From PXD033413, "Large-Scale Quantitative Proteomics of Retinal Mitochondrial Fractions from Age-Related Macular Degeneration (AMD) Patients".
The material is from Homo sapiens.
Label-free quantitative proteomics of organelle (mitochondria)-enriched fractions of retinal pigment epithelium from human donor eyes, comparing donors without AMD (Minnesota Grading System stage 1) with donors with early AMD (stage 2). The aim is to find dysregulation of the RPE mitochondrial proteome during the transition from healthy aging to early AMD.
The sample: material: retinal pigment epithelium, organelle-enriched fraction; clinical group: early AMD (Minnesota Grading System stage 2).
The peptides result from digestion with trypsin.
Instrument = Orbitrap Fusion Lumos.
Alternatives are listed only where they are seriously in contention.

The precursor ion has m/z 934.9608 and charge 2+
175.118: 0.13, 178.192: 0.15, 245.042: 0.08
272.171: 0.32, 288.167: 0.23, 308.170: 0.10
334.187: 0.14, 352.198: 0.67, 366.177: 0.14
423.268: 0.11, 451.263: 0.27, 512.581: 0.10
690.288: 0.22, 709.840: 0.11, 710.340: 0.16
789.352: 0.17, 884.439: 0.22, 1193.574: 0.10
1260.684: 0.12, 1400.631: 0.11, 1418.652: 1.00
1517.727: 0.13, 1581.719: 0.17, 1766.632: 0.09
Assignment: LTHVPQGHDGELLC[Carbamidomethyl]HR
Probability correct: 0.90
Other candidates: none
PTMs: carbamidomethylation on C14
Chemical formula: C79H125N27O24S
Monoisotopic mass: 1867.9111 Da
Explained intensity: 61%
Cleavages seen: 4 of 15
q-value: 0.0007
Source protein: Epididymis-specific alpha-mannosidase (MAN2B2, Q9Y2E5)
Protein positions: 684-699
Measured neutral mass: 1867.907 Da
Order not fixed by the main ion series: L1-H3, P5-D9, G10-H15
What each peak is: {"175.118": "y1", "884.439": "y7", "1418.652": "y12", "709.840": "y12++", "1517.727": "y13", "352.198": "b3", "451.263": "b4", "1400.631": "y12-H2O", "334.187": "b3-H2O", "423.268": "a4", "710.340": "y12++ isotope"}